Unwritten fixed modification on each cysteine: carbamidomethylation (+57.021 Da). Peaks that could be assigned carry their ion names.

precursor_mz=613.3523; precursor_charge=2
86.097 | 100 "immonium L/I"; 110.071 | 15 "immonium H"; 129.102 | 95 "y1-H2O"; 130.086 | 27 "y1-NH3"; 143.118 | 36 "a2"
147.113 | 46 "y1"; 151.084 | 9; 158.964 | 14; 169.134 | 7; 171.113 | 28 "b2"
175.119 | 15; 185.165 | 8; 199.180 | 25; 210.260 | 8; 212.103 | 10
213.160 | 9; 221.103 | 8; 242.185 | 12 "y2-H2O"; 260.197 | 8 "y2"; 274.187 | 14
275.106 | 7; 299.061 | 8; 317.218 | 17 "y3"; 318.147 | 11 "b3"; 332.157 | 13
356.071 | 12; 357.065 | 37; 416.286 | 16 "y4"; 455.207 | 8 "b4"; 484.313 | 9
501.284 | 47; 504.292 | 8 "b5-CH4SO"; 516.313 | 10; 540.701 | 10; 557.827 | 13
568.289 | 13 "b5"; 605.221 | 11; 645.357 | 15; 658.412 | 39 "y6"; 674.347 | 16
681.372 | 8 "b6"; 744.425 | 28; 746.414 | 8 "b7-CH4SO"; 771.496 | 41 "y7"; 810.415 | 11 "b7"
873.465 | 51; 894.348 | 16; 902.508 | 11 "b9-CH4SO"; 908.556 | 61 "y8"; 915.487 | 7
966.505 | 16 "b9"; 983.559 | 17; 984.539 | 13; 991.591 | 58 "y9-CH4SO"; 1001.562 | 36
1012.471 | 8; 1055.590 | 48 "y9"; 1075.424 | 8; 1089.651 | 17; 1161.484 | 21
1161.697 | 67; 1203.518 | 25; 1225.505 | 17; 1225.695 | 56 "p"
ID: AVM[Oxidation]HLLEVGIK [confident]
Molecular formula: C55H96N14O15S
Theoretical neutral mass: 1224.6900 Da
From protein: Dihydroxy-acid dehydratase (ilvD, A0A2K5ARQ3)
Position in protein: 247-257
Order not fixed by the main ion series: A1-V2

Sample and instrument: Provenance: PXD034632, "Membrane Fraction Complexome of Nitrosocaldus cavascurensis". The sample derives from Candidatus Nitrosocaldus cavascurensis. The sample: material: cell membrane fraction; medium: freshwater medium with 1 mM ammonium chloride and 1 mM pyruvate; setting: bioreactor batch culture at 68 °C, pH 7.0; extract: n-dodecyl-beta-D-maltoside solubilized membrane proteins, blue-native PAGE gel bands. Protein digestion was performed with trypsin. For these measurements the instrument was Q Exactive HF. These are deconvoluted peaks, so an ion of higher charge, the precursor included, can appear at its 1+ m/z.